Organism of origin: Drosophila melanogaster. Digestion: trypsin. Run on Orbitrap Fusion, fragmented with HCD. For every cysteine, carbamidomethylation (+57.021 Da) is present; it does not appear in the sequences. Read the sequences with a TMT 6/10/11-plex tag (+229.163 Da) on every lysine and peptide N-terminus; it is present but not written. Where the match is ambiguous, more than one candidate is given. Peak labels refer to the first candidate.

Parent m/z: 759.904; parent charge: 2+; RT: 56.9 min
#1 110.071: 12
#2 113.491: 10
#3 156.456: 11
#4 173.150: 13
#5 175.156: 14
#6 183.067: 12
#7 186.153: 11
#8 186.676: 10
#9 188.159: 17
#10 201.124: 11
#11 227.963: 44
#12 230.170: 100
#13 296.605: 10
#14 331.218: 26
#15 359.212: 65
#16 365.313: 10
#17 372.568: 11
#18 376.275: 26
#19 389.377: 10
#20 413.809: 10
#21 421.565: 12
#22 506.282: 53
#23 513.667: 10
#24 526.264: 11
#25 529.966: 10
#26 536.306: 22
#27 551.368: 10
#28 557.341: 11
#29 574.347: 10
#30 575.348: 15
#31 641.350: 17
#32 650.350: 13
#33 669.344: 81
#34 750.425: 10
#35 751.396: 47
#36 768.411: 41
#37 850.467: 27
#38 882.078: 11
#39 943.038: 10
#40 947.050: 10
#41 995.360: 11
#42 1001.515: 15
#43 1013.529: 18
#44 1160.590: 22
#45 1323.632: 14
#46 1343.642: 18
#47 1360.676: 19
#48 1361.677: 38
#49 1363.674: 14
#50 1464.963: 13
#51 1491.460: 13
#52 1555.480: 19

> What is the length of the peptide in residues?
It has 8 residues.

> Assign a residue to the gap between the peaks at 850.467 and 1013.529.
The peaks are 163.062 apart, matching tyrosine (Y) with residue mass 163.063.

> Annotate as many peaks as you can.
  376.275 y1 +K
  536.306 y2 +C
  650.350 y3 +N
  751.396 y4 +T
  850.467 y5 +V
  1013.529 y6 +Y
  1160.590 y7 +F
  359.212 b1 +E
  506.282 b2 +F
  669.344 b3 +Y
  768.411 b4 +V
  331.218 a1
  641.350 a3
  201.124 int VT
  230.170 intact tag

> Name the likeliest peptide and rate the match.
1. EFYVTNCK | 0.99

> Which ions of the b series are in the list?
b1, b2, b3 and b4.